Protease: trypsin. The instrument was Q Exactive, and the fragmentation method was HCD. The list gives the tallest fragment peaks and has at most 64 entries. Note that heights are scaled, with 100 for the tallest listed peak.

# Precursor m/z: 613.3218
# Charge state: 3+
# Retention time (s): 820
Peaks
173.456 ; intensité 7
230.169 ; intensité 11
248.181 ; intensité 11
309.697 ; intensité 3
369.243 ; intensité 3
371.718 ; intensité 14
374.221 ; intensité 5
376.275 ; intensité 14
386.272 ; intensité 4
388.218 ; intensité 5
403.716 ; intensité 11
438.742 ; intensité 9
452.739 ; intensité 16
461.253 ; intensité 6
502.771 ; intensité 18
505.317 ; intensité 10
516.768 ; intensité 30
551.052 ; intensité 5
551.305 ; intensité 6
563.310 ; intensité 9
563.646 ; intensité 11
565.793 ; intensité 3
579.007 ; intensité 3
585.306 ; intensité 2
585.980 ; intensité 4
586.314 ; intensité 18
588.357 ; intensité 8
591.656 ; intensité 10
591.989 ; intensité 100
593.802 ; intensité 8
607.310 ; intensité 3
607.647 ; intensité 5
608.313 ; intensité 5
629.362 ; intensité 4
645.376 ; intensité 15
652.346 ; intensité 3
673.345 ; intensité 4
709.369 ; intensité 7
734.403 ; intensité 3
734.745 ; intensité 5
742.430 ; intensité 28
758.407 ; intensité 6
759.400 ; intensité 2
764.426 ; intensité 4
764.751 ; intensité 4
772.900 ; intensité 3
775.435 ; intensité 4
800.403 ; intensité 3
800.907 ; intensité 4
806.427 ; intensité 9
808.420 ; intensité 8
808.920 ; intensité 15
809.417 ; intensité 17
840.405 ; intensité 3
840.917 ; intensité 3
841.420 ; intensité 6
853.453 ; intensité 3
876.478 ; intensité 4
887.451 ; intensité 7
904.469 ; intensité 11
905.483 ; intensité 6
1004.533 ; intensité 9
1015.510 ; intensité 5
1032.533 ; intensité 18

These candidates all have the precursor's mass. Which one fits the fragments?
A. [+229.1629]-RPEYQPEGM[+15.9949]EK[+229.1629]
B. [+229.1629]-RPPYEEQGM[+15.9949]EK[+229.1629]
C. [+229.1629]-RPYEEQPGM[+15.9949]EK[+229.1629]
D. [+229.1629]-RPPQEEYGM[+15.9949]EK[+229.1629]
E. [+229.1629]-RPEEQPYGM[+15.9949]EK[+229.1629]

Answer: C ([+229.1629]-RPYEEQPGM[+15.9949]EK[+229.1629]). Per candidate, the matched b and y ions number 8 for A, 6 for B, 14 for C, 6 for D and 6 for E.

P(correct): 99%
Ions assigned: 230.169 is whole tag | 371.718 is y5-CH4SO^2 | 376.275 is y1 | 386.272 is b1 | 388.218 is b4^2 | 403.716 is y5^2 | 452.739 is b5^2 | 505.317 is y2 | 516.768 is b6^2 | 588.357 is y3-CH4SO | 591.989 is p-CH4SO^3 | 593.802 is b8^2 | 607.647 is p-NH3^3 | 629.362 is b3-NH3 | 645.376 is y4-CH4SO | 652.346 is y3 | 709.369 is y4 | 742.430 is y5-CH4SO | 758.407 is b4-NH3 | 775.435 is b4 | 806.427 is y5 | 876.478 is a5 | 887.451 is b5-NH3 | 904.469 is b5 | 1004.533 is a6 | 1015.510 is b6-NH3 | 1032.533 is b6